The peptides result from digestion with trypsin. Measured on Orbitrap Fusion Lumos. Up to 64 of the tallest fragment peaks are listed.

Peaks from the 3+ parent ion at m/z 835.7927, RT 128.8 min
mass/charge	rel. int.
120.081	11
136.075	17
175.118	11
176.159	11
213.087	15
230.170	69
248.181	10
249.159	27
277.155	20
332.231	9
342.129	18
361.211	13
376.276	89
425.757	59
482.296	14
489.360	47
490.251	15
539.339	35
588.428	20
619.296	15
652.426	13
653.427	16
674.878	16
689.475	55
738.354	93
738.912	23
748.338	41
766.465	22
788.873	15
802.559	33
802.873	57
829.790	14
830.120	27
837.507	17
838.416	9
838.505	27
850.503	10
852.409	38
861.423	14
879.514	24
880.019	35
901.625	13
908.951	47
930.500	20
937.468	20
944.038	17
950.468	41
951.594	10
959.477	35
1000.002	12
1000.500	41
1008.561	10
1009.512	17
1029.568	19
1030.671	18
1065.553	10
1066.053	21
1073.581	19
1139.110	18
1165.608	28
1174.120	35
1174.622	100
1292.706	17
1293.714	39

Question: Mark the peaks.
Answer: 376.28: y1, 489.36: y2, 588.43: y3, 689.48: y4, 802.56: y5, 901.63: y6, 1030.67: y7, 879.51: y13²⁺, 944.04: y14²⁺, 1008.56: y15²⁺, 361.21: b1, 490.25: b2, 619.30: b3, 748.34: b4, 861.42: b5, 738.35: b10²⁺, 802.87: b11²⁺, 852.41: b12²⁺, 908.95: b13²⁺, 959.48: b14²⁺, 1065.55: b16²⁺, 1000.50: b6-NH3, 950.47: b14-H2O²⁺, 1000.00: b15-H2O²⁺, 829.79: parent-H2O³⁺, 830.12: parent-NH3³⁺, 230.17: cleaved tag, 880.02: y13²⁺ 13C, 1066.05: b16²⁺ 13C

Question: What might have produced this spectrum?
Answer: [+229.1629]-MEEEIRQQSDEVLTVIK[+229.1629]
Assignment confidence: 99%
Could also be: none close

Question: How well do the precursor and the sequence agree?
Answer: By calculation the m/z is 835.7927, which means an error of 0.0 ppm.

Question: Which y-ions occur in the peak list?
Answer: y1, y2, y3, y4, y5, y6, y7, y13, y14 and y15.

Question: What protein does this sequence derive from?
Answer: Spondin-1 (SPON1, A0ABI7XIF1), residues 268 to 284.

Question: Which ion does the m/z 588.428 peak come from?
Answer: m/z 588.428 is labelled y3, which refers to the last 3 residues (VIK), charge 1+.